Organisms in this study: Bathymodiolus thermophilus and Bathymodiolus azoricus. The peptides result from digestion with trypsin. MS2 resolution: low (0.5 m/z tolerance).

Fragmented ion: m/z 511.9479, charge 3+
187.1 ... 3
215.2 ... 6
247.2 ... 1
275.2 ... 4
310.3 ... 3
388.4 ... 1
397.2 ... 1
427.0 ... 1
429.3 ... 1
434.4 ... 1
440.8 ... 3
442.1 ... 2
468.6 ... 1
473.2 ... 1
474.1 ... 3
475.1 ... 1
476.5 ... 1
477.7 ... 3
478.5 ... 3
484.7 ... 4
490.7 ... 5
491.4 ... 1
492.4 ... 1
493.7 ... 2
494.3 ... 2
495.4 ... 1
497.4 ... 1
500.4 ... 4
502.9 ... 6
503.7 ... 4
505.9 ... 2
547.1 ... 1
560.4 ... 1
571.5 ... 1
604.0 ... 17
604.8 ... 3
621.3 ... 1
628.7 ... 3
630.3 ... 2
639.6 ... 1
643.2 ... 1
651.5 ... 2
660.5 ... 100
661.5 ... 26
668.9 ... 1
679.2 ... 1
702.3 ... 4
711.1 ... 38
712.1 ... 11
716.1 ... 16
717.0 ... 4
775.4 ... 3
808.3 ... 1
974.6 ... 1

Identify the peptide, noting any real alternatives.
- ITINM(+15.99)GLGSALGDKK [99%]

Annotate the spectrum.
660.5 = y13++, 711.1 = y14++, 604.0 = y12++, 215.2 = b2, 275.2 = y2, 440.8 = y13+++, 775.4 = y8, 187.1 = a2